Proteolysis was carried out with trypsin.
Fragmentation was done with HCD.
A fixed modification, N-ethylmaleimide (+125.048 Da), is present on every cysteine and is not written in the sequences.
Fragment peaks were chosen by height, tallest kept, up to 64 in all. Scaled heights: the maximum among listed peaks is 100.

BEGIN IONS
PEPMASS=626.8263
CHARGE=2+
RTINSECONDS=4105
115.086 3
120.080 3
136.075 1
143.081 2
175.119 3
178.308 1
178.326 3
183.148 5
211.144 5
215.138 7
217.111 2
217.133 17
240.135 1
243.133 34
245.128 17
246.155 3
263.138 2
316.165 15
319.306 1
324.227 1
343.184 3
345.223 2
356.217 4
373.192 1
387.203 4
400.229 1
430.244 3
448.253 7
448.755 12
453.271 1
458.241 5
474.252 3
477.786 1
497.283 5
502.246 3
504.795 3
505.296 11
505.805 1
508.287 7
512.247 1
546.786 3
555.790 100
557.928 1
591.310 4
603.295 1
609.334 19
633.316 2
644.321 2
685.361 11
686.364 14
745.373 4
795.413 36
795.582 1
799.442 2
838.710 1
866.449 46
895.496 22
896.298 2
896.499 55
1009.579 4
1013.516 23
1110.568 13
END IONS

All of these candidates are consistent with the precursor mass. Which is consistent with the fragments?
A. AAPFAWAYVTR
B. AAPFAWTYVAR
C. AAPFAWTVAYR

B

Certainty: 99%
Peak annotations:
y1	175.119
y2	246.155
y3	345.223
y4	508.287
y5	609.334
y6	795.413
y7	866.449
y8	1013.516
y9	1110.568
y9 2+	555.790
y10 2+	591.310
b2	143.081
b3	240.135
b4	387.203
b5	458.241
b6	644.321
b7	745.373
y9-H2O 2+	546.786
a2	115.086
a5	430.244
PF-CO internal	217.133
PF internal	245.128
YV internal	263.138
APF internal	316.165
PFAW internal	502.246
PFAWT internal	603.295
immonium F	120.080
immonium Y	136.075